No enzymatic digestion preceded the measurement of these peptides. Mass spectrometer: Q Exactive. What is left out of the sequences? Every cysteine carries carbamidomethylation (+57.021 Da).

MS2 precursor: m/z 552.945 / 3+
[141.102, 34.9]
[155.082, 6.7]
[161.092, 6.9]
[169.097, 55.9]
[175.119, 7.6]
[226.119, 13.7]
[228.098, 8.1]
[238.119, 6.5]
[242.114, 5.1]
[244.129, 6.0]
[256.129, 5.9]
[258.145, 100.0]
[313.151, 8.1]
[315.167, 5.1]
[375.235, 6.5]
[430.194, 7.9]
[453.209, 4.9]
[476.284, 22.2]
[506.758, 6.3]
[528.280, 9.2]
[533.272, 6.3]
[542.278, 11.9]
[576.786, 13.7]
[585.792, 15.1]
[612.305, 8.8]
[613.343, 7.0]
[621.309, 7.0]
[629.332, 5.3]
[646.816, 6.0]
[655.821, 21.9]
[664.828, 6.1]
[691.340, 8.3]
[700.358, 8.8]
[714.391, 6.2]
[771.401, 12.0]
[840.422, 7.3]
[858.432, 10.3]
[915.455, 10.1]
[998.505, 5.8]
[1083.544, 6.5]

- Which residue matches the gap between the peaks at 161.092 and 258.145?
  A residue mass of 97.053, that of proline (P), matches the observed gap of 97.053.

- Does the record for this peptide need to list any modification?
  Modifications to report: none.

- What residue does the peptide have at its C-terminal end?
  Alanine, written A.

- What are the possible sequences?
  DKADKAAASGPASASAPAA
Assignment confidence: 99%

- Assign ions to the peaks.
  141.102 int PA-CO
155.082 int GP
161.092 y2
169.097 int PA
226.119 b2-H2O
238.119 int PAS-H2O
242.114 int SGP
244.129 b2
256.129 int PAS
258.145 y3
313.151 int ASGP
315.167 b3
430.194 b4
506.758 b11^2+
533.272 b12-H2O^2+
542.278 b12^2+
576.786 b13-H2O^2+
585.792 b13^2+
612.305 b6-NH3
621.309 b14^2+
629.332 b6
655.821 b15-H2O^2+
664.828 b15^2+
691.340 b16-H2O^2+
700.358 b7
771.401 b8
840.422 b9-H2O
858.432 b9
915.455 b10
1083.544 b12